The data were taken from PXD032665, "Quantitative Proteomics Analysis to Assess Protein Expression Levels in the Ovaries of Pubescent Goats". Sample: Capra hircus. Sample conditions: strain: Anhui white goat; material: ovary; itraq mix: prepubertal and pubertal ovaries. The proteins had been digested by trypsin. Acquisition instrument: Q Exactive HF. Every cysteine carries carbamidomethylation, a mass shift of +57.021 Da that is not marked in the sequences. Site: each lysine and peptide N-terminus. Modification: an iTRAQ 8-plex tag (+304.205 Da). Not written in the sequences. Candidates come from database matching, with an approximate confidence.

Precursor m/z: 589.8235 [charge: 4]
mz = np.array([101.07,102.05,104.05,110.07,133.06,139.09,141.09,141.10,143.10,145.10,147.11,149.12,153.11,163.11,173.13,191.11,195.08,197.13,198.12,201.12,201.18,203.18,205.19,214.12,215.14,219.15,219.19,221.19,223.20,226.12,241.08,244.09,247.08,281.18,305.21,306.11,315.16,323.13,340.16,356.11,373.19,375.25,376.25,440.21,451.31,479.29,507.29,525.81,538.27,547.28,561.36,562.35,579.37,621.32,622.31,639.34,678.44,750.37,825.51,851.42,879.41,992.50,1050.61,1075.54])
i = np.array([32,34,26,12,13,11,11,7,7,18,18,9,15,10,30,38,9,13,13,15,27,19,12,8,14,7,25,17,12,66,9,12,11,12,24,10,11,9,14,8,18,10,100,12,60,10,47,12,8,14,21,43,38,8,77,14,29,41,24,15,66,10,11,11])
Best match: AMDQEITVNPQFVQK - 0.99
Modifications: only the fixed ones; Elemental formula: C90[13C]14H170N26[15N]2O31S; Error: -2.9 ppm; Cleavages seen: 11 of 14; Measured neutral mass: 2355.265 Da
Fragment annotation:
451.31 y1
579.37 y2
678.44 y3
825.51 y4
1050.61 y6
525.81 y6^2
376.25 b1
507.29 b2
622.31 b3
750.37 b4
879.41 b5
992.50 b6
561.36 y2-H2O
562.35 y2-NH3
1075.54 b7-H2O
479.29 a2
851.42 a5
173.13 internal TV-CO
197.13 internal IT-H2O
198.12 internal PQ-CO
201.12 internal TV
215.14 internal IT
226.12 internal PQ
247.08 internal MD
315.16 internal TVN
340.16 internal NPQ
373.19 internal PQF
101.07 imm Q
102.05 imm E
104.05 imm M
305.21 cleaved tag